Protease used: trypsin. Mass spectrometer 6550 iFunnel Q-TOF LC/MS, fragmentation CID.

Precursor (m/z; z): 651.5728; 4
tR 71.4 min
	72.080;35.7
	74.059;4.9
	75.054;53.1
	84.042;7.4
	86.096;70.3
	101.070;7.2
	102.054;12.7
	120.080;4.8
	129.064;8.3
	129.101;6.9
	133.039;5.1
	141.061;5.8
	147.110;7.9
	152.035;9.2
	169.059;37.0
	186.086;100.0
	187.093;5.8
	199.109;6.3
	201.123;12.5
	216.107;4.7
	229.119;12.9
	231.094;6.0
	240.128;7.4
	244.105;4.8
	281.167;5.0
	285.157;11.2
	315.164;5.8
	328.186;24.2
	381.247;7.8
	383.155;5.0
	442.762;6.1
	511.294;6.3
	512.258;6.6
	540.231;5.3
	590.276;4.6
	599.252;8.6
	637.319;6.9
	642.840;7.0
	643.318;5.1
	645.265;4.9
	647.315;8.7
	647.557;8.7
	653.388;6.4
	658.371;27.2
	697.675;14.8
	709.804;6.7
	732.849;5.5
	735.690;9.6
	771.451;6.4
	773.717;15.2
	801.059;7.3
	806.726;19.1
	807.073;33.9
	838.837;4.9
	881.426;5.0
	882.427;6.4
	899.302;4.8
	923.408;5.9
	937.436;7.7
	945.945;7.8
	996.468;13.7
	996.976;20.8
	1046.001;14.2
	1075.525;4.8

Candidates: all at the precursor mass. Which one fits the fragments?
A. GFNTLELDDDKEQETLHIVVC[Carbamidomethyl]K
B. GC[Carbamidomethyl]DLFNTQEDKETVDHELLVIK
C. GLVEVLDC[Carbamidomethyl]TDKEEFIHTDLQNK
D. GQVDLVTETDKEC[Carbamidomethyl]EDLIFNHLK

Choose D, GQVDLVTETDKEC[Carbamidomethyl]EDLIFNHLK.

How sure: confident
Peak assignments:
y1 147.110
y1^2 74.059
y4 511.294
y5 658.371
y6 771.451
y7^2 442.762
y14^2 881.426
y15^2 945.945
y16^2 996.468
y17^2 1046.001
y17^3 697.675
y19^3 773.717
y20^3 806.726
y21^4 637.319
b2 186.086
b3 285.157
y1-18 129.101
y15-17^2 937.436
b2-17 169.059
b4-17 383.155
precursor-17^4 647.315
int(VT) 201.123
int(DL) 229.119
int(VDL) 328.186
int(IFNH) 512.258
imm. V 72.080
imm. L/I 86.096
imm. Q 101.070
imm. E 102.054
imm. F 120.080
y16^2 13C 996.976